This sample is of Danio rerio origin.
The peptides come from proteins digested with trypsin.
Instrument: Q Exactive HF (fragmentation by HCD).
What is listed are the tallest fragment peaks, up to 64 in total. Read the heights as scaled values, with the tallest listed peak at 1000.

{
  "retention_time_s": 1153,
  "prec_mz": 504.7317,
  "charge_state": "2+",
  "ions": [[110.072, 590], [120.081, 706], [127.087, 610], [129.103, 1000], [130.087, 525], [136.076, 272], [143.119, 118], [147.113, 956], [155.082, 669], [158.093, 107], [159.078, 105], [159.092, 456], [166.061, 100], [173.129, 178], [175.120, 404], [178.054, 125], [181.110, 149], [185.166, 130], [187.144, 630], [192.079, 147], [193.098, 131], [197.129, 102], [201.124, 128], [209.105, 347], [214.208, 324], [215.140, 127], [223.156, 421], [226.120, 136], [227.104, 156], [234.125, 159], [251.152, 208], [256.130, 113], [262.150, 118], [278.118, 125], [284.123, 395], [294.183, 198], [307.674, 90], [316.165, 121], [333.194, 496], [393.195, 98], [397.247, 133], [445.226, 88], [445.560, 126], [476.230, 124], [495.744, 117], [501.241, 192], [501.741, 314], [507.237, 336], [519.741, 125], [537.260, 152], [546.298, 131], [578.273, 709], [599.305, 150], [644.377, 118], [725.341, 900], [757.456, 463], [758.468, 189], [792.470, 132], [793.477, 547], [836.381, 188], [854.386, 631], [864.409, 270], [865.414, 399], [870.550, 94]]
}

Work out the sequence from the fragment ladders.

In neutral form, the 2+ precursor at m/z 504.7317 has a mass of 1007.449 Da.

y series, read from the C-terminus, starting from water plus a proton (19.018):
y1 175.120: +156.102 = R
y2 262.150: +87.030 = S
y3 393.195: +131.045 = M
y4 507.237: +114.042 = N
y5 578.273: +71.036 = A
y6 725.341: +147.068 = F
y7 854.386: +129.045 = E
Last y ion to whole peptide (MH+): 154.07 = a gap, perhaps G + P

Take a proton (1.007) as the start and read the b series from the N-terminus:
b2 155.082: +154.075 = a gap, perhaps G + P
b3 284.123: +129.041 = E

So far the sequence reads [gap 154.075]EFANMSR, with masses in place of the unread parts.

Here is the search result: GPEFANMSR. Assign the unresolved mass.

GP weighs 154.074, for the gap of 154.075.
Total: 1007.449 Da calculated, 1007.449 Da from the precursor.

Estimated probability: 0.99
Labelled peaks:
175.120: y1
262.150: y2
393.195: y3
507.237: y4
578.273: y5
725.341: y6
854.386: y7
476.230: y8^2+
155.082: b2
284.123: b3
158.093: y1-NH3
836.381: y7-H2O
127.087: a2
256.130: a3
120.081: imm. F